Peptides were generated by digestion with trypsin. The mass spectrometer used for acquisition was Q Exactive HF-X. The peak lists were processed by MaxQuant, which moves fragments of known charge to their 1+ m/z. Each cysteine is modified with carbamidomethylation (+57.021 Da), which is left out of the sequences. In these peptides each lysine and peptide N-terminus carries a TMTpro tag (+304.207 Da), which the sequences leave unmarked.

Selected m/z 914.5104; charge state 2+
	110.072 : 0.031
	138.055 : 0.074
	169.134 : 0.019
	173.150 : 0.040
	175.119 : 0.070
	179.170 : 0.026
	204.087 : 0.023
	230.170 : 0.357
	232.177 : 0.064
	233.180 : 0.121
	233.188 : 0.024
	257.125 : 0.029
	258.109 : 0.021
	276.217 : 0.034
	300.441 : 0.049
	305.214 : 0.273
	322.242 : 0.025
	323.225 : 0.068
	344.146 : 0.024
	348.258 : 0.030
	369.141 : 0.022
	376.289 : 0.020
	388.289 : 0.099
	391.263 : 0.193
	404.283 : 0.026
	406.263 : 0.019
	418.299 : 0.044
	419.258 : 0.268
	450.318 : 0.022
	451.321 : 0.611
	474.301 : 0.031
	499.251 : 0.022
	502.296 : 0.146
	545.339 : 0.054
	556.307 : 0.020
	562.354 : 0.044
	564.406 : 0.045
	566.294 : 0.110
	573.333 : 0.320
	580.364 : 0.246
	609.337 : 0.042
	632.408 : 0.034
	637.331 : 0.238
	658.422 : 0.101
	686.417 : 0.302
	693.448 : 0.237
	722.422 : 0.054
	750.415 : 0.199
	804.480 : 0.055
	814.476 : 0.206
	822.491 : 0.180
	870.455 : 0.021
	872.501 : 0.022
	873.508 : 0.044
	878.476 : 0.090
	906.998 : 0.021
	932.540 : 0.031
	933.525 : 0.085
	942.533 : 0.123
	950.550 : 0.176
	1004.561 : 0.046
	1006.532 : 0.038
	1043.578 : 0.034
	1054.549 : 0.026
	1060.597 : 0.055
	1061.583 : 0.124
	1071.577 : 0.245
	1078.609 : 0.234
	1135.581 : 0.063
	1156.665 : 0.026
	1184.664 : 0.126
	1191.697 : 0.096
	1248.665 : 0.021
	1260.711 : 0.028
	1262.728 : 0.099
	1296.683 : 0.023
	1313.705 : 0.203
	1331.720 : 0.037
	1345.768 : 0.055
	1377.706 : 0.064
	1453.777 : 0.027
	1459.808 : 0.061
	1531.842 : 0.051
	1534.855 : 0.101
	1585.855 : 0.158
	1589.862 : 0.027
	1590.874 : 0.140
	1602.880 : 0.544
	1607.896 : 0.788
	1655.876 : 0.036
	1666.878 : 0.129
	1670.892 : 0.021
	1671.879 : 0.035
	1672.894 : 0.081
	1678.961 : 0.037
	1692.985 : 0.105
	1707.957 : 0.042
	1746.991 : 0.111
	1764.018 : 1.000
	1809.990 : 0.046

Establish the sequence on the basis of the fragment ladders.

In neutral form, the 2+ precursor at m/z 914.5104 has a mass of 1827.006 Da.

y fragments, read from the C-terminus, starting with one water and one proton (19.018):
y1 451.321: +432.303 = K(+304.21)
y2 580.364: +129.043 = E
y3 693.448: +113.084 = L/I
y4 822.491: +129.043 = E
y5 950.550: +128.059 = Q
y6 1078.609: +128.059 = Q
y7 1191.697: +113.088 = L/I
y8 1262.728: +71.031 = A
MH+ exceeds the last y ion by 565.29, corresponding to a gap that fits C(+57.02) + T, or M(+15.99) + N, after taking off the terminal +304.21 (order open)

b ladder from the N-terminus, baseline proton = 1.007:
b1 419.258: +418.251 = N with the terminal +304.21
b2 566.294: +147.036 = M(+15.99)
b3 637.331: +71.037 = A
b4 750.415: +113.084 = L/I
b5 878.476: +128.061 = Q
b6 1006.532: +128.056 = Q
b7 1135.581: +129.049 = E
b8 1248.665: +113.084 = L/I
b9 1377.706: +129.041 = E
From the last b ion to the whole peptide (MH+ - H2O): 432.30 = K(+304.21)

Record: peptide NM(+15.99)AIQQELEK, matched; mass 1827.006 Da, calculated. The mass differences alone cannot distinguish L from I.

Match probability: 0.99
Labelled peaks: 451.32 -> y1 | 580.36 -> y2 | 693.45 -> y3 | 822.49 -> y4 | 950.55 -> y5 | 1078.61 -> y6 | 1191.70 -> y7 | 1262.73 -> y8 | 419.26 -> b1 | 566.29 -> b2 | 637.33 -> b3 | 750.42 -> b4 | 878.48 -> b5 | 1006.53 -> b6 | 1135.58 -> b7 | 1248.67 -> b8 | 1377.71 -> b9 | 562.35 -> y2-H2O | 804.48 -> y4-H2O | 932.54 -> y5-H2O | 933.53 -> y5-NH3 | 1060.60 -> y6-H2O | 1061.58 -> y6-NH3 | 1345.77 -> y9-CH4SO | 502.30 -> b2-CH4SO | 573.33 -> b3-CH4SO | 686.42 -> b4-CH4SO | 814.48 -> b5-CH4SO | 942.53 -> b6-CH4SO | 1071.58 -> b7-CH4SO | 1184.66 -> b8-CH4SO | 1313.71 -> b9-CH4SO | 391.26 -> a1 | 609.34 -> a3 | 722.42 -> a4 | 499.25 -> int IQQE | 305.21 -> intact tag